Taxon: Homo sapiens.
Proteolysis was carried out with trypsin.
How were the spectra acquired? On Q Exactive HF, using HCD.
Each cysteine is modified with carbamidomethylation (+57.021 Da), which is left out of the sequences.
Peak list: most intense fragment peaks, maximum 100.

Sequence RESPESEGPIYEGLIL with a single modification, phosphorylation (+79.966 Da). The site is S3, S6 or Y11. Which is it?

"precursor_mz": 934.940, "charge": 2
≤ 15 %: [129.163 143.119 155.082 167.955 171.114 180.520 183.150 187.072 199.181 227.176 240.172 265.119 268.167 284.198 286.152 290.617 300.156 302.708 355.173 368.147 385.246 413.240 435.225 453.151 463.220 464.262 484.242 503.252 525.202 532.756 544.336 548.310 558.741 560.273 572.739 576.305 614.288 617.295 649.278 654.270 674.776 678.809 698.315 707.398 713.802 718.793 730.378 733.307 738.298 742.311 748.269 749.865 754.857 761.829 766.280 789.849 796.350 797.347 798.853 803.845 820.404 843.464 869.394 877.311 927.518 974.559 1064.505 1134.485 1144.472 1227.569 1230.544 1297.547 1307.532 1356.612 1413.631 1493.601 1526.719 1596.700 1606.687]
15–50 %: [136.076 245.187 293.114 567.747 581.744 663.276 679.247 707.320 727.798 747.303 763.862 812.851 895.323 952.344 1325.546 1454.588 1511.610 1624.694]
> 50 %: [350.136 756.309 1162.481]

The modified residue is S3: RES(+79.97)PESEGPIYEGLIL. ion(s): b3 at 453.151 and b5 at 679.247 | fits: S3 | does not fit: S6. Compatible with b7 at 895.323, b8 at 952.344 and b10 at 1162.481: S3. Not compatible: Y11.

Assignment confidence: almost certain
Interpreted peaks:
  245.187 y2
  544.336 y5
  707.398 y6
  974.559 y9
  286.152 b2
  453.151 b3
  679.247 b5
  766.280 b6
  895.323 b7
  952.344 b8
  525.202 b9++
  1162.481 b10
  581.744 b10++
  1325.546 b11
  663.276 b11++
  1454.588 b12
  727.798 b12++
  1511.610 b13
  756.309 b13++
  1624.694 b14
  812.851 b14++
  869.394 b15++
  227.176 y2-H2O
  355.173 b3-H3PO4
  748.269 b6-H2O
  797.347 b7-H3PO4
  877.311 b7-H2O
  1064.505 b10-H3PO4
  1144.472 b10-H2O
  532.756 b10-H3PO4++
  572.739 b10-H2O++
  1227.569 b11-H3PO4
  1307.532 b11-H2O
  614.288 b11-H3PO4++
  654.270 b11-H2O++
  1356.612 b12-H3PO4
  678.809 b12-H3PO4++
  718.793 b12-H2O++
  1413.631 b13-H3PO4
  1493.601 b13-H2O
  707.320 b13-H3PO4++
  747.303 b13-H2O++
  1526.719 b14-H3PO4
  1606.687 b14-H2O
  763.862 b14-H3PO4++
  803.845 b14-H2O++
  820.404 b15-H3PO4++
  1134.485 a10
  1297.547 a11
  1596.700 a14
  143.119 internal GL-CO
  155.082 internal GP
  171.114 internal GL
  187.072 internal EG
  265.119 internal YE-CO
  268.167 internal GPI
  284.198 internal GLI
  293.114 internal YE
  300.156 internal EGL
  350.136 internal YEG
  413.240 internal EGLI
  463.220 internal IYEG
  503.252 internal PIYE
  560.273 internal PIYEG
  136.076 imm Y